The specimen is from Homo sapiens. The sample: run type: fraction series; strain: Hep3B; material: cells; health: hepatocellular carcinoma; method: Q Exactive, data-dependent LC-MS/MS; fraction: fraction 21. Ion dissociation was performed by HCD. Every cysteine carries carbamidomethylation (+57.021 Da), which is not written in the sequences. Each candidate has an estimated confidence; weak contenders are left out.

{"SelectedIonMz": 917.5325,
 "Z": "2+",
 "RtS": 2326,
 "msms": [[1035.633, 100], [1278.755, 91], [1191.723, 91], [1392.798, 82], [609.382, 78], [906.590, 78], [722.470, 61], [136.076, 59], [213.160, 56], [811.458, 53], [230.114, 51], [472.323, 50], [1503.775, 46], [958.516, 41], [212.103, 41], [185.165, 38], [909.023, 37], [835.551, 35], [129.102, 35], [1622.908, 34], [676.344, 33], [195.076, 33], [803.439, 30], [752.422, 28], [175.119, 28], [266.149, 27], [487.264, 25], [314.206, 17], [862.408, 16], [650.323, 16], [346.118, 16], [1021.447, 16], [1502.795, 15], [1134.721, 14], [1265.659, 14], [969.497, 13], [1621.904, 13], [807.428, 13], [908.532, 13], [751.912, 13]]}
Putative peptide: LVTQNSGVEALIHAILR
Confidence in the match: 0.99
Mods: none | Chemical formula: C81H140N24O24 | Error: +1.8 ppm | Neutral mass: 1833.050 Da | Order not shown by the fragments: L1-V2, G7-V8, A14-L16
Explained peaks:
* 175.119 = y1
* 185.165 = a2
* 212.103 = int. TQ-H2O
* 213.160 = b2
* 230.114 = int. TQ
* 314.206 = b3
* 472.323 = y4
* 609.382 = y5
* 722.470 = y6
* 752.422 = y14-NH3++
* 811.458 = y15++
* 835.551 = y7
* 906.590 = y8
* 908.532 = prec-H2O++
* 909.023 = prec-NH3++
* 1035.633 = y9
* 1191.723 = y11
* 1278.755 = y12
* 1392.798 = y13
* 1621.904 = y15